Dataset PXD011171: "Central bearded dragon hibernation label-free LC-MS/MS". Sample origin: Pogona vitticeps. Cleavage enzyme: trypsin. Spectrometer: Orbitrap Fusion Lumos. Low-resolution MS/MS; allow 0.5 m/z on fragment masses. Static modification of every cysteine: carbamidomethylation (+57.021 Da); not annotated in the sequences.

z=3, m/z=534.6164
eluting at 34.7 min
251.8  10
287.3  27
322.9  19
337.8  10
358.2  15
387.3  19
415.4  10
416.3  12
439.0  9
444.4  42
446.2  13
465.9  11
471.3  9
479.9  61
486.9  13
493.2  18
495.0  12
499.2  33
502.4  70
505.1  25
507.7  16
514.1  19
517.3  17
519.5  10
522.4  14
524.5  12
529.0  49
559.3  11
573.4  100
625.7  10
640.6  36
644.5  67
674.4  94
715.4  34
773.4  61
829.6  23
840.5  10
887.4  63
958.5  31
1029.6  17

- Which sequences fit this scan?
  1. SRSDIDVNAAAGAKAR, high, 99%

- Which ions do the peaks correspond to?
  573.4 y6, 674.4 b6, 502.4 y5, 644.5 y7, 887.4 b8, 773.4 b7, 479.9 b9^2, 529.0 prec-H2O^3, 444.4 b8^2, 715.4 y8, 958.5 b9, 287.3 y6^2, 829.6 y9, 387.3 b7^2, 322.9 y7^2, 1029.6 b10, 358.2 y8^2, 522.4 y11^2, 446.2 b4, 559.3 b5, 251.8 y5^2, 337.8 b6^2, 415.4 y9^2

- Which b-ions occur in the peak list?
  b4, b5, b6, b7, b8, b9 and b10.

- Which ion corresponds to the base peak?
  m/z 573.4 corresponds to y6, i.e. the last 6 residues (AGAKAR), charge 1+.